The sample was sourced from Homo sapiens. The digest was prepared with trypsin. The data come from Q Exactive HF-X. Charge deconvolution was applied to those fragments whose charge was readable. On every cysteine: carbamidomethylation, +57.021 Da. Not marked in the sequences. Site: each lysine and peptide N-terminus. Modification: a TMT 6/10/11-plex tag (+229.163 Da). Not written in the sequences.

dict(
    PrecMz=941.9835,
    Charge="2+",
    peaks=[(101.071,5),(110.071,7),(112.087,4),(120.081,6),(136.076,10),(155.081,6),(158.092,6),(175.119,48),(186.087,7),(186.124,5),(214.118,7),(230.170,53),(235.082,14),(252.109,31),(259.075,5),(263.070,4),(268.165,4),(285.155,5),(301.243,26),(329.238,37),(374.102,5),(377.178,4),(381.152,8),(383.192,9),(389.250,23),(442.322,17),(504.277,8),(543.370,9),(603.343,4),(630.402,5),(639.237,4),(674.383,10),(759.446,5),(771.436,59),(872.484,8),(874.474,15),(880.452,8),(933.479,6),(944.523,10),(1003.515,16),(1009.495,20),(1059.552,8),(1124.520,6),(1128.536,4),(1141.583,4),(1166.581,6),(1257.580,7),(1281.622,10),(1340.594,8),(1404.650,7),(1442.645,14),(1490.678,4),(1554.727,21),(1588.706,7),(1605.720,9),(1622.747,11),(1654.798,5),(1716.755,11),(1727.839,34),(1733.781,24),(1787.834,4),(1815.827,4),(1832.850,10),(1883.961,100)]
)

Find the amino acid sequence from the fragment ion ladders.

The neutral mass of the precursor (m/z 941.9835, 2+) is 1881.952 Da.

y series, read from the C-terminus, beginning at water plus a proton (19.018):
y1 175.119: +156.101 = R
y3 377.178: +202.059 = tentatively A + M, or D + S, order unknown
y5 603.343: +226.165 = tentatively L/I + L/I
y7 880.452: +277.109 = tentatively N + Y, order unknown
y8 1009.495: +129.043 = E
y9 1124.520: +115.025 = D
y11 1340.594: +216.074 = tentatively D + T, or E + S, order unknown
y13 1554.727: +214.133 = tentatively L/I + T, order unknown
Remaining mass between the last y ion and MH+: 328.23 = V with the terminal +229.16

b ladder from the N-terminus, baseline proton = 1.007:
b1 329.238: +328.231 = V with the terminal +229.16
b2 442.322: +113.084 = L/I
b3 543.370: +101.048 = T
b4 630.402: +87.032 = S
b5 759.446: +129.044 = E
b6 874.474: +115.028 = D
b7 1003.515: +129.041 = E
b8 1166.581: +163.066 = Y

b 1166.581 plus y 603.343 differs from the neutral mass plus two protons by 114.04 = N

Reading, N- to C-terminus: VLTSEDEYN[gap 226.165][gap 202.059]R (unresolved stretches are given as masses). Read L as L or I.

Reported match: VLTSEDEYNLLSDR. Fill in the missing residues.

- LL: calculated 226.168, observed 226.165
- SD: calculated 202.059, observed 202.059
The peptide's calculated mass is 1881.952 Da.

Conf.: 0.99
Assigned peaks: 175.119: y1 | 377.178: y3 | 603.343: y5 | 880.452: y7 | 1009.495: y8 | 1124.520: y9 | 1340.594: y11 | 1554.727: y13 | 329.238: b1 | 442.322: b2 | 543.370: b3 | 630.402: b4 | 759.446: b5 | 874.474: b6 | 1003.515: b7 | 1166.581: b8 | 158.092: y1-NH3 | 301.243: a1 | 112.087: R-NH3 immonium | 136.076: Y immonium | 230.170: whole tag